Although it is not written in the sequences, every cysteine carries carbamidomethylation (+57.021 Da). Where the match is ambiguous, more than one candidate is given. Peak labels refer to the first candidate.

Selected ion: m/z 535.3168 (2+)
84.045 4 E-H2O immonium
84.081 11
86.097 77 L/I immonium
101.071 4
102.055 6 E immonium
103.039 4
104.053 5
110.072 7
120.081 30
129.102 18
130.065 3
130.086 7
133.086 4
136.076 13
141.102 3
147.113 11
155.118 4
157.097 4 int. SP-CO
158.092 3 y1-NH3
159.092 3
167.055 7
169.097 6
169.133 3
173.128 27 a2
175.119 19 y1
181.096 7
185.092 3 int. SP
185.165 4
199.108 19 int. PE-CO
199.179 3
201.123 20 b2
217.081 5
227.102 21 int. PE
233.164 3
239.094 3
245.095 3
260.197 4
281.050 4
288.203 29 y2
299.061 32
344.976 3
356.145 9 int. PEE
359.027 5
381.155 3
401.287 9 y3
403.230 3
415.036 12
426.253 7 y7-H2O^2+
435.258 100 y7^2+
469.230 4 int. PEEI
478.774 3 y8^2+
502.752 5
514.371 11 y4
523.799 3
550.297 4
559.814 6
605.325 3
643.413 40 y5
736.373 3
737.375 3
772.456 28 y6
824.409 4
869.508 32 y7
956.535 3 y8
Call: LSPEEILLR (0.99)
Mods: none
Chemical formula: C48H84N12O15
Precursor error: +1.1 ppm
Explained intensity: 64%
Bond coverage: 8 of 8
Precursor neutral mass: 1068.619 Da

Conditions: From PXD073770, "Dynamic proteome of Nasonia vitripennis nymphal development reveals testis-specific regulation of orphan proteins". Sample: Nasonia vitripennis. Proteins were proteolysed with trypsin. MS instrument: Q Exactive HF.